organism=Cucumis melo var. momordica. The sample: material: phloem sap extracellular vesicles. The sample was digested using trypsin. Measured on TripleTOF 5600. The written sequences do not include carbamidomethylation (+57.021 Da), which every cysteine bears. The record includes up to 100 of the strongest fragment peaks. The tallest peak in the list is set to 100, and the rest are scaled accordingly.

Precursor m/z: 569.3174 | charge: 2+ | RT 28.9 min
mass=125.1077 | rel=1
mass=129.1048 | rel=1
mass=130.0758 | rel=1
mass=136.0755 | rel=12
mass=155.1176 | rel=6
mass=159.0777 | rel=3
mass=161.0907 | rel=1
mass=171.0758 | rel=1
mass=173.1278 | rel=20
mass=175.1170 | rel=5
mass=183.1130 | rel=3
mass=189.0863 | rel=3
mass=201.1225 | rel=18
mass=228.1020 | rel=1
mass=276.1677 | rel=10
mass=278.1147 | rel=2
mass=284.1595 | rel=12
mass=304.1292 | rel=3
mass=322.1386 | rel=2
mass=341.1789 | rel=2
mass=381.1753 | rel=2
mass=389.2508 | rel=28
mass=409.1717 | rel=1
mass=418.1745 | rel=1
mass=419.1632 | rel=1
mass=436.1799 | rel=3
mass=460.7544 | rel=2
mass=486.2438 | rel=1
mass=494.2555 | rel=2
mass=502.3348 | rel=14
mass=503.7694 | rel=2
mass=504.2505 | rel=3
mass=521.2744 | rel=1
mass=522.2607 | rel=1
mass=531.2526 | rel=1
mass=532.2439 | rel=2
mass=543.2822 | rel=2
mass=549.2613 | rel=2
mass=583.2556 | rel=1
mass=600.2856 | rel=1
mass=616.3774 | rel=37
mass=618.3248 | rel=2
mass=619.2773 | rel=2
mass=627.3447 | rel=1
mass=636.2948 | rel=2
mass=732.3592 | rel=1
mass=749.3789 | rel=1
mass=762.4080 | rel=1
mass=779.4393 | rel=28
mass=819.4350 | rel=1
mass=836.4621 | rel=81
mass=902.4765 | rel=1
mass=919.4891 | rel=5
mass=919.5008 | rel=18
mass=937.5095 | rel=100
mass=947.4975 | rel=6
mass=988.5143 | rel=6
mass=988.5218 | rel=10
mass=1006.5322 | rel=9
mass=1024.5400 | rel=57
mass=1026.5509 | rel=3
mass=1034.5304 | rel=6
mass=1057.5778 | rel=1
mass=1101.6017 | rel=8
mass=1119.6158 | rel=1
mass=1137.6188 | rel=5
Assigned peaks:
y(8)+: 937.5095
y(7)+: 836.4621
y(9)+: 1024.5400
y(5)+: 616.3774
y(3)+: 389.2508
y(6)+: 779.4393
a(2)+: 173.1278
b(2)+: 201.1225
y(8)-H2O+: 919.5008
y(4)+: 502.3348
immonium Y: 136.0755
b(3)-H2O+: 284.1595
y(2)+: 276.1677
y(9)-H2O+: 1006.5322
y(1)+: 175.1170
p+: 1137.6188
b(2)-H2O+: 183.1130
b(5)-H2O+: 504.2505
internal-TGYN: 436.1799
internal-ST: 189.0863
internal-TG: 159.0777
internal-TGY-H2O: 304.1292
b(4)-H2O+: 341.1789
b(6)+: 636.2948
y(9)-H2O++: 503.7694
b(6)-NH3+: 619.2773
internal-TGY: 322.1386
internal-YN: 278.1147
b(5)+: 522.2607
internal-STGY: 409.1717
y(7)-NH3+: 819.4350
b(7)-NH3+: 732.3592
internal-ST-H2O: 171.0758
b(7)+: 749.3789
internal-ST-CO: 161.0907
y(6)-NH3+: 762.4080
First choice: LSTGYNILTR, 99%
Formula: C50H84N14O16; Intensity explained: 86%; Cleavages seen: 9 of 9; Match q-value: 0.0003; Species: Cucumis melo; Observed mass: 1136.620 Da; Order not shown by the fragments: none